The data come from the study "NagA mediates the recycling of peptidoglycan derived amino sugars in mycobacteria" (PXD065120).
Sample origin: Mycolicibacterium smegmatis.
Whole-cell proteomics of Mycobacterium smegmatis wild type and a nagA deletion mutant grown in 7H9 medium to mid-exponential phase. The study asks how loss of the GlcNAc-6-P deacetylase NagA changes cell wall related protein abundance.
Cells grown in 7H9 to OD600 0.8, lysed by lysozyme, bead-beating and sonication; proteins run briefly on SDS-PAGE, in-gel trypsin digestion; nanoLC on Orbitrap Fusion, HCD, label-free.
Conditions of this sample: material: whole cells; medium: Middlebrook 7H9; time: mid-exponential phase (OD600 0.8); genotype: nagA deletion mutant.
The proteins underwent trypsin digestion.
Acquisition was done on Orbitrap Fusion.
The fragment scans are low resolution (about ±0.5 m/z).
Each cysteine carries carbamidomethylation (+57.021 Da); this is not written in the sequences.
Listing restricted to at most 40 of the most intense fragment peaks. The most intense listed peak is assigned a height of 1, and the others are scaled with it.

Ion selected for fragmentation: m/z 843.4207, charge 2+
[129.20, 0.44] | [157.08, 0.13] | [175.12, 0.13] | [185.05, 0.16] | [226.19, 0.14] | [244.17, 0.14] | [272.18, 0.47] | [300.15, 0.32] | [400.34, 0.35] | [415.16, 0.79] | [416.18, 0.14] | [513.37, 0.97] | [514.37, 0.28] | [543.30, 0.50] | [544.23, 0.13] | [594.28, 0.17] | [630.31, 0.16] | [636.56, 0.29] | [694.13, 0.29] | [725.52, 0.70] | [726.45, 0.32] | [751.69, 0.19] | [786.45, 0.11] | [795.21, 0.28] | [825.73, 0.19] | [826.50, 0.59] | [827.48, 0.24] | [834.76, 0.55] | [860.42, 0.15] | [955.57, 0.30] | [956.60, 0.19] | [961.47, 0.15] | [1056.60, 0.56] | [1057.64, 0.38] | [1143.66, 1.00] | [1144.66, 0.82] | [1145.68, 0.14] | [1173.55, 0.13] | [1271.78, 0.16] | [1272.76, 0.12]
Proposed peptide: PSDDKSTETPDIKPR (high, 99%)
Modifications: none | Chemical formula: C70H116N20O28 | Mass error: +0.0 ppm | Matched intensity: 90% | Bonds covered: 12 of 14 | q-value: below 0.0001 | Organism: Mycolicibacterium smegmatis | Neutral mass: 1684.827 Da | Order not fixed by the main ion series: P10-D11, K13-P14
Annotation: a2 at 157.08, y1 at 175.12, b2 at 185.05, y2 or a3 at 272.18, b3 at 300.15, y3 at 400.34, b4 at 415.16, b4 isotope at 416.18, y4 at 513.37, y4 isotope at 514.37, b5 at 543.30, b5 isotope at 544.23, b6 at 630.31, y11++ at 636.56, y12++ at 694.13, y6 at 725.52, y6 isotope at 726.45, y13++ at 751.69, y14++ at 795.21, y7 at 826.50, y7 isotope at 827.48, parent-H2O++ at 834.76, b8 at 860.42, y8 at 955.57, y8 isotope at 956.60, b9 at 961.47, y9 at 1056.60, y9 isotope at 1057.64, y10 at 1143.66, y10 isotope at 1144.66, b11 at 1173.55, y11 at 1271.78, y11 isotope at 1272.76